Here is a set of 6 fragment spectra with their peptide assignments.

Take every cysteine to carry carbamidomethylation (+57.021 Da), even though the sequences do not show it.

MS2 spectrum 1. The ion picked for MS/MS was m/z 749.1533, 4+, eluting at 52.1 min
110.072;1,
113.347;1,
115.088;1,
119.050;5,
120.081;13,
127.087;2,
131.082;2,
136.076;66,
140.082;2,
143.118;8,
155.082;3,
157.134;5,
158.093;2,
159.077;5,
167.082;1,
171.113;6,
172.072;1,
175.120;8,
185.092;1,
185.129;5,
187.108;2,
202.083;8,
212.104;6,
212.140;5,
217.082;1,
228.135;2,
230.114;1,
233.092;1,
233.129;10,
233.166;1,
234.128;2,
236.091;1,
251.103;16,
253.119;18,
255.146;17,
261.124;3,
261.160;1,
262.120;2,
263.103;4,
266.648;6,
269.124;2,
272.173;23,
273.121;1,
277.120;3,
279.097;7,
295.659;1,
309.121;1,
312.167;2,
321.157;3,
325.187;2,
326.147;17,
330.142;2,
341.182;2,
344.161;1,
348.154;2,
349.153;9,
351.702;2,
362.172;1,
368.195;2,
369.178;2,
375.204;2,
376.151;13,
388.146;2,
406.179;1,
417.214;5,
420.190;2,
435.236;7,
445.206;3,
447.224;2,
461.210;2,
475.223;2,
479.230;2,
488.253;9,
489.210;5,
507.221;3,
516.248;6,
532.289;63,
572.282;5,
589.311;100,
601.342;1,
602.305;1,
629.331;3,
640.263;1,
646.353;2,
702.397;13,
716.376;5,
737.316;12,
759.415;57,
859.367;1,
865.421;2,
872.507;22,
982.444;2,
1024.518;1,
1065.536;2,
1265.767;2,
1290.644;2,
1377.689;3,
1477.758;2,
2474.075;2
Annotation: 175.120 y1; 272.173 y2; 435.236 y3; 532.289 y4; 266.648 y4(2+); 589.311 y5; 702.397 y6; 351.702 y6(2+); 759.415 y7; 872.507 y8; 185.129 b2; 646.353 b6; 158.093 y1-NH3; 255.146 y2-NH3; 572.282 y5-NH3; 368.195 b4-H2O; 369.178 b4-NH3; 516.248 b5-NH3; 629.331 b6-NH3; 157.134 a2; 127.087 int(GP-CO); 131.082 int(AS-CO); 143.118 int(LG-CO); 155.082 int(GP); 159.077 int(AS); 167.082 int(SP-H2O); 171.113 int(LG); 172.072 int(NG); 185.092 int(SP); 202.083 int(SN); 212.104 int(PN); 217.082 int(SE); 228.135 int(NI); 233.129 int(PY-CO); 233.166 int(FI-CO); 261.124 int(PY); 261.160 int(FI); 262.120 int(NF); 273.121 int(ASN); 325.187 int(PNI); 349.153 int(SNF); 375.204 int(NFI); 388.146 int(SENG); 420.190 int(ASNF); 110.072 imm H; 120.081 imm F; 136.076 imm Y
Proposed sequence: LASNFISPNITVHLQSENGVLGLGPYPR
Posterior probability: 0.90
Alternatives: nothing close
Elemental formula: C135H213N37O40
Precursor error: +2.3 ppm
Bonds covered: 10 of 27
Protein's organism: Homo sapiens

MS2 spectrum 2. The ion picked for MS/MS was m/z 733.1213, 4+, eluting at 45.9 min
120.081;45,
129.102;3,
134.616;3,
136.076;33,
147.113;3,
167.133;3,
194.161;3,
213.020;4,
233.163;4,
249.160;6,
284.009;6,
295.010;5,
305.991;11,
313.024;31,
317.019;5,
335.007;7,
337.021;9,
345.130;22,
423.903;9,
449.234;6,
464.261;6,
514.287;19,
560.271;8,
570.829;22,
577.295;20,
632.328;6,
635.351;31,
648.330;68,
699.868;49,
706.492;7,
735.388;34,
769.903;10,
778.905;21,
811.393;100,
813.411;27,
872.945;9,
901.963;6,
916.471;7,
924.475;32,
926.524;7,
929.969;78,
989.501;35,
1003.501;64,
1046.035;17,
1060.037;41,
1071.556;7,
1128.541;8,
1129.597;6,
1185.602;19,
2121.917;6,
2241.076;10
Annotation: 147.113 y1; 449.234 y4; 577.295 y5; 648.330 y6; 811.393 y7; 924.475 y8; 1071.556 y9; 1185.602 y11; 514.287 b9(2+); 570.829 b10(2+); 635.351 b11(2+); 423.903 b11(3+); 699.868 b12(2+); 735.388 b13(2+); 778.905 b14(2+); 872.945 b16(2+); 929.969 b18(2+); 1003.501 b19(2+); 1060.037 b20(2+); 129.102 y1-H2O; 560.271 y5-NH3; 769.903 b14-H2O(2+); 813.411 b15-H2O(2+); 120.081 imm F; 136.076 imm Y
Proposed sequence: RRVESISAQLEEASSTGGFLYAQNSTK
Posterior probability: 0.99
Alternatives: nothing close
Elemental formula: C124H201N37O45
Precursor error: -0.6 ppm
Bonds covered: 14 of 26
Protein's organism: Homo sapiens

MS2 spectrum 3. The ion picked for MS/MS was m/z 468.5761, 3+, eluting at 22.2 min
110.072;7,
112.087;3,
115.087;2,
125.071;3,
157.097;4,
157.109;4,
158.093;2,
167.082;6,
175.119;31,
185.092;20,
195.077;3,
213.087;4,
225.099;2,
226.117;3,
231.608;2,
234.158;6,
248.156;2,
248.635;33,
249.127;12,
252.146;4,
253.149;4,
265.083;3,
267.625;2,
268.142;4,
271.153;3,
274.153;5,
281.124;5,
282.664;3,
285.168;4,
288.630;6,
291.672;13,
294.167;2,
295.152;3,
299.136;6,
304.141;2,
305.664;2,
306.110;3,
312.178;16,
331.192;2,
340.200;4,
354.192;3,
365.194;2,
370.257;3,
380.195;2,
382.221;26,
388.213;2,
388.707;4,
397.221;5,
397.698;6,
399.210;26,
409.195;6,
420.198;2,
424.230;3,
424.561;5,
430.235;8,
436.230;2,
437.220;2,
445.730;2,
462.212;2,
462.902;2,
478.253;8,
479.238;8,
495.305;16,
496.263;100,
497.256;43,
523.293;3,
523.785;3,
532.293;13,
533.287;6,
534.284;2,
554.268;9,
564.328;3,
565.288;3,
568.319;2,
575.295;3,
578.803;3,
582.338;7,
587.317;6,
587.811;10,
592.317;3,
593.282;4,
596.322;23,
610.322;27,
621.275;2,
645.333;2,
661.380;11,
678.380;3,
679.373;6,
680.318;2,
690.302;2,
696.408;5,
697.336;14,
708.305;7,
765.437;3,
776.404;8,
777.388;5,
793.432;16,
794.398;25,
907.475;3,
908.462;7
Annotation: 175.119 y1; 312.178 y2; 399.210 y3; 496.263 y4; 248.635 y4(2+); 697.336 y6; 794.398 y7; 397.698 y7(2+); 907.475 y8; 532.293 y9(2+); 596.322 y10(2+); 430.235 y11(3+); 213.087 b2; 249.127 b4(2+); 354.192 b6(2+); 908.462 b8; 157.109 y1-H2O; 158.093 y1-NH3; 294.167 y2-H2O; 295.152 y2-NH3; 478.253 y4-H2O; 593.282 y5-NH3; 680.318 y6-NH3; 587.317 y10-H2O(2+); 587.811 y10-NH3(2+); 195.077 b2-H2O; 479.238 b4-H2O; 592.317 b5-H2O; 776.404 b7-H2O; 777.388 b7-NH3; 388.707 b7-H2O(2+); 445.730 b8-H2O(2+); 185.092 a2; 462.902 precursor-NH3(3+); 225.099 int(SH); 226.117 int(PQ); 281.124 int(PSN-H2O); 285.168 int(QR); 299.136 int(PSN); 382.221 int(PQR); 495.305 int(PQRI); 110.072 imm H; 112.087 imm R-NH3
Proposed sequence: DPQRIPSNPSHR
Posterior probability: 0.99
Alternatives: nothing close
Elemental formula: C58H94N22O19
Precursor error: -0.1 ppm
Bonds covered: 10 of 11
Protein's organism: Homo sapiens

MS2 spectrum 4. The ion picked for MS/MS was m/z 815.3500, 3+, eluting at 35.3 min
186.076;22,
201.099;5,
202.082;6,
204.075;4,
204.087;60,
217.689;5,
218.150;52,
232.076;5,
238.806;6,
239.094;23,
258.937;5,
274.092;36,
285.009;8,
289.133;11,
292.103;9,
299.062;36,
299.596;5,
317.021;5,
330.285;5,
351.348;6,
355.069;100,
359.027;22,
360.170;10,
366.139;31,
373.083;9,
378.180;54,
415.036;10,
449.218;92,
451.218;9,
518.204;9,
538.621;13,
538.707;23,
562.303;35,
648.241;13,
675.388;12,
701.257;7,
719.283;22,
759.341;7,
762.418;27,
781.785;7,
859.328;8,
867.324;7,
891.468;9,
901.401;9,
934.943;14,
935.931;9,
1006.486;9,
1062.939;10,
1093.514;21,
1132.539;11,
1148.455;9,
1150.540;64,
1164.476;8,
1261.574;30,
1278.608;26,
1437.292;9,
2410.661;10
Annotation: 218.150 y2; 378.180 y3; 449.218 y4; 562.303 y5; 675.388 y6; 762.418 y7; 891.468 y8; 1006.486 y9; 1093.514 y10; 1150.540 y11; 1278.608 y12; 202.082 b3; 648.241 b7; 719.283 b8; 360.170 y3-H2O; 1132.539 y11-H2O; 1261.574 y12-NH3; 701.257 b8-H2O; 232.076 int(AC); 289.133 int(CK)
Proposed sequence: GGSCSQAASSN[Deamidated]SAQGSDESLIACKA
Posterior probability: 0.85
Alternatives: GGSCSQAASSNSAQGSDESLIACKA isolated at M+1 (confidence 0.15)
A deamidated peptide is hard to tell from a heavier isotope of the unmodified one.
Elemental formula: C93H154N30O43S2
Precursor error: +2.2 ppm
Bonds covered: 14 of 24

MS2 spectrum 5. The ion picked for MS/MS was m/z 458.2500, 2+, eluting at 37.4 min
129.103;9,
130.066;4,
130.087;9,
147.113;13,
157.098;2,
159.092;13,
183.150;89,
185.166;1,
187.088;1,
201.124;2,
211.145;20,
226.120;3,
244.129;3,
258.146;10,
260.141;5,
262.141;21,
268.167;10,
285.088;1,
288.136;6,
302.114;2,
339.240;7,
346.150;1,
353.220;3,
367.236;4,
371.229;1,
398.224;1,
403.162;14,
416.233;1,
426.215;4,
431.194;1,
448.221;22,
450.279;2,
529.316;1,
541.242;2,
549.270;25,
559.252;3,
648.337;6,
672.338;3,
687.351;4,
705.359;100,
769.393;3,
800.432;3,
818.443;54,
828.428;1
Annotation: 147.113 y1; 262.141 y2; 448.221 y3; 549.270 y4; 648.337 y5; 705.359 y6; 818.443 y7; 211.145 b2; 268.167 b3; 367.236 b4; 769.393 b7; 129.103 y1-H2O; 130.087 y1-NH3; 244.129 y2-H2O; 431.194 y3-NH3; 687.351 y6-H2O; 800.432 y7-H2O; 183.150 a2; 339.240 a4; 157.098 int(GV); 201.124 int(VT); 258.146 int(GVT); 260.141 int(TW-CO); 288.136 int(TW); 302.114 int(WD); 371.229 int(LGVT); 403.162 int(TWD); 159.092 imm W
Proposed sequence: PLGVTWDK
Posterior probability: 0.90
Alternatives: nothing close
Elemental formula: C43H66N10O12
Precursor error: -0.8 ppm
Bonds covered: 7 of 7
Protein's organism: Homo sapiens

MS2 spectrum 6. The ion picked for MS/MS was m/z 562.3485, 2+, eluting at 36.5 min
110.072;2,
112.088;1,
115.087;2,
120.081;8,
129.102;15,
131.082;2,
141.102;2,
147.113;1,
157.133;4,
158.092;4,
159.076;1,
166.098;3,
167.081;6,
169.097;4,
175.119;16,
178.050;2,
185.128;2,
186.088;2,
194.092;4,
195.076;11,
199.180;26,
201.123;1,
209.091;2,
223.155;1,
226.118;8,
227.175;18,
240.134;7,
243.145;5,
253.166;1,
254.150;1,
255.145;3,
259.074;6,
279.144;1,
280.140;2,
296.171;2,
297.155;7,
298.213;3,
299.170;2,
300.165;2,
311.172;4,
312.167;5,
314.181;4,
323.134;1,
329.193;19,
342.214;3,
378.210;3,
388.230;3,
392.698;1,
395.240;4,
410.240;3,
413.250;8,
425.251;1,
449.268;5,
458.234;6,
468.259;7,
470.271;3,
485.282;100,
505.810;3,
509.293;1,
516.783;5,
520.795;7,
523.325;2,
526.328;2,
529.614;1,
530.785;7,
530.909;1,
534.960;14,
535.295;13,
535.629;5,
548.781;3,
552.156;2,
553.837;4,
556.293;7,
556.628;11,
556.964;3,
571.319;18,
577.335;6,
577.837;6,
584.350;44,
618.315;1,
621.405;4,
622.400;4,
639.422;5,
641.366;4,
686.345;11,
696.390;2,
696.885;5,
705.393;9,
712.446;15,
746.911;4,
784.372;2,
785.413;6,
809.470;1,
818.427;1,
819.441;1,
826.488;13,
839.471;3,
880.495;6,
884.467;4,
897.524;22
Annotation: 175.119 y1; 388.230 y4; 485.282 y5; 243.145 y5(2+); 584.350 y6; 712.446 y7; 826.488 y8; 897.524 y9; 449.268 y9(2+); 505.810 y10(2+); 227.175 b2; 298.213 b3; 639.422 b6; 158.092 y1-NH3; 300.165 y3-NH3; 468.259 y5-NH3; 809.470 y8-NH3; 880.495 y9-NH3; 523.325 b5-NH3; 621.405 b6-H2O; 199.180 a2; 553.837 precursor-NH3(2+); 141.102 int(PA-CO); 157.133 int(LA-CO); 169.097 int(PA); 185.128 int(LA); 186.088 int(AN); 240.134 int(PAA); 299.170 int(LAN); 311.172 int(PAAA); 314.181 int(ANK); 342.214 int(NKV); 413.250 int(ANKV); 112.088 imm R-NH3
Proposed sequence: LLANKVPAAAR
Posterior probability: 0.99
Alternatives: nothing close
Elemental formula: C50H90N16O13
Precursor error: -4.3 ppm
Bonds covered: 8 of 10

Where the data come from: The sample was obtained from Homo sapiens. The peptide ions were fragmented by HCD.